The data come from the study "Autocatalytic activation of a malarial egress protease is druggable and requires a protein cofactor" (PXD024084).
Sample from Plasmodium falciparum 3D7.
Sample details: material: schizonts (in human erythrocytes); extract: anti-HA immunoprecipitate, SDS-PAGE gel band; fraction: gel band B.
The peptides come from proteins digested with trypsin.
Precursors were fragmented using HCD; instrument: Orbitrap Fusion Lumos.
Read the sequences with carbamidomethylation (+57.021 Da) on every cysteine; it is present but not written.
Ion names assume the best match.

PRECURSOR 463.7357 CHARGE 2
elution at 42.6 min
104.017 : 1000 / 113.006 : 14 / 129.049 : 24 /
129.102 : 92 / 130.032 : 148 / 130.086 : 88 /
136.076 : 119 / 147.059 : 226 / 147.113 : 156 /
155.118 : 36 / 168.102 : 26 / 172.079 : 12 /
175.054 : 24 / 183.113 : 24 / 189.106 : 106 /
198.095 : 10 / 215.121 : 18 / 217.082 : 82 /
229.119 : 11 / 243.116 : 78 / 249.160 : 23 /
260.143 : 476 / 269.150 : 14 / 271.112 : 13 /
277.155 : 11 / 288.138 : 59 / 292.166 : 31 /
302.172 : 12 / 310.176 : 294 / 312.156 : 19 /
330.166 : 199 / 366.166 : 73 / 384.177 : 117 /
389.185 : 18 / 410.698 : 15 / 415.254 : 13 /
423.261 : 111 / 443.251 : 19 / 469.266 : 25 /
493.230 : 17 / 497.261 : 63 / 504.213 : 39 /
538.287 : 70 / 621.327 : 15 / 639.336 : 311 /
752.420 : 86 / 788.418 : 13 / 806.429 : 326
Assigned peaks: 129.102 is y1-H2O, 130.086 is y1-NH3, 136.076 is imm(Y), 147.113 is y1, 292.166 is y2-H2O, 310.176 is y2, 389.185 is b3, 423.261 is y3, 504.213 is b4, 538.287 is y4
ID: QM[+15.9949]LDLYK
Chance of being right: 0.55
Close rivals: KMEDYIK (0.05); anything else (0.40)
Another sequence also explains some of the peaks.
Precursor neutral mass: 925.457 Da